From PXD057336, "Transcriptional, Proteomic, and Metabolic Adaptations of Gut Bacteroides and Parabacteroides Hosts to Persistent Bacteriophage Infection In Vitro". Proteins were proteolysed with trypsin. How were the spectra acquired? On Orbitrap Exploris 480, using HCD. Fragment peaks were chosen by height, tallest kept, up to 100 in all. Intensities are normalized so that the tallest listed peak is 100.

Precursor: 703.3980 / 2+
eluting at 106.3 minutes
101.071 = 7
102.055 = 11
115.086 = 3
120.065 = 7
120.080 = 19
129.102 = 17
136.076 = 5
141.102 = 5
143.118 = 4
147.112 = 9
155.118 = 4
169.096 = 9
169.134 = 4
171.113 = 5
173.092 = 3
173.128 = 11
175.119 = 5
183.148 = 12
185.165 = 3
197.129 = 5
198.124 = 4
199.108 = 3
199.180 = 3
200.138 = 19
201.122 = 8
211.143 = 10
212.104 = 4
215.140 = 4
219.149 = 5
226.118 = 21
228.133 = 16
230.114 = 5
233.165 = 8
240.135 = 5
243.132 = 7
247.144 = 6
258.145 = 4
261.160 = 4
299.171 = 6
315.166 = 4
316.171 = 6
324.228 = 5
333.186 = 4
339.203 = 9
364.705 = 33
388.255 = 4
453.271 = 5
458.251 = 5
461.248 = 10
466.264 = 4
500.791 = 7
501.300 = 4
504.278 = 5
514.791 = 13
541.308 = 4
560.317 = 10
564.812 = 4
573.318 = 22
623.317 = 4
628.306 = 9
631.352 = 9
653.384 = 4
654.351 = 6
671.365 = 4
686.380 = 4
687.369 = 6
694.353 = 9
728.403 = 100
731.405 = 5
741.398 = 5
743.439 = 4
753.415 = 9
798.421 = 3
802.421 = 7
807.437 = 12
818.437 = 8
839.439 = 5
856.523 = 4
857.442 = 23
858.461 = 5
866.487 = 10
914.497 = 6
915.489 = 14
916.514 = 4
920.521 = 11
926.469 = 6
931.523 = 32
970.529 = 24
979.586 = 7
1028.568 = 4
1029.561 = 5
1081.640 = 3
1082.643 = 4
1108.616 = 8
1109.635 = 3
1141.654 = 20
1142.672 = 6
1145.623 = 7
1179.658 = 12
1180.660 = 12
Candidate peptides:
1. IFPQILAVM[Oxidation]TTR, probable, 90%
Modifications: oxidation on M9
Elemental formula: C64H108N16O17S
Calculated mass: 1404.7799 Da
Mass error: +1.1 ppm
Share of listed intensity explained: 14%
Bond coverage: 6 of 11
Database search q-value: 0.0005
Protein: Glycine dehydrogenase (decarboxylating) (gcvP, A0A6N2SGA2)
Residues: 175-186
Species: Bacteroides intestinalis
Neutral mass: 1404.781 Da
Residues the ladder does not order: I1-F2, P3-Q4, V8-T11
Annotated peaks:
101.071  imm Q
120.080  imm F
175.119  y1
233.165  a2
261.160  b2
564.812  y10-17^2
573.318  y10^2
623.317  y5
694.353  y6
743.439  y7-64
807.437  y7
856.523  y8-64
920.521  y8
1081.640  y10-64
1082.643  y10-64 isotope
1145.623  y10